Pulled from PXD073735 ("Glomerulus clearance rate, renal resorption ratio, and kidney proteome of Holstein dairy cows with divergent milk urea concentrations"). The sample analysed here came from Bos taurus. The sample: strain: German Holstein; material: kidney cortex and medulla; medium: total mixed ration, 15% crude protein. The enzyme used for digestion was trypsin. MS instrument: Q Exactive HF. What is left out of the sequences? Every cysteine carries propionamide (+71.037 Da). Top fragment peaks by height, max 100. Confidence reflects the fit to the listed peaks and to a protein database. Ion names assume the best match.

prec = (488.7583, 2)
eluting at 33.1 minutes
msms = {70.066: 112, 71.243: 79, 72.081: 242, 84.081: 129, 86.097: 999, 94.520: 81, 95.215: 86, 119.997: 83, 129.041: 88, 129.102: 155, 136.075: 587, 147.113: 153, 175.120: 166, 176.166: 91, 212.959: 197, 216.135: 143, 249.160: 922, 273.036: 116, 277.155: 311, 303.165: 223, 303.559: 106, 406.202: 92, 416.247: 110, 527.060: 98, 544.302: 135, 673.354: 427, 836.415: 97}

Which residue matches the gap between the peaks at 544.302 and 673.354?
Here the gap is 129.052, a match for glutamate (E) with its residue mass of 129.043.

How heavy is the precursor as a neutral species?
Taking the proton mass 1.00728 off the m/z and then multiplying by 2 gives 975.502 Da.

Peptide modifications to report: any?
The answer is no.

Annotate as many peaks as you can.
immonium K-NH3 84.081
immonium L/I 86.097
y1+ 175.120
b2+ 216.135
b3+ 303.165
b4+ 416.247
b5+ 544.302
b6+ 673.354

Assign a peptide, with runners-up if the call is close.
KSSLQEER - 98%

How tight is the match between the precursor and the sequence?
theoretical_mz=488.7565; error=+3.6 ppm.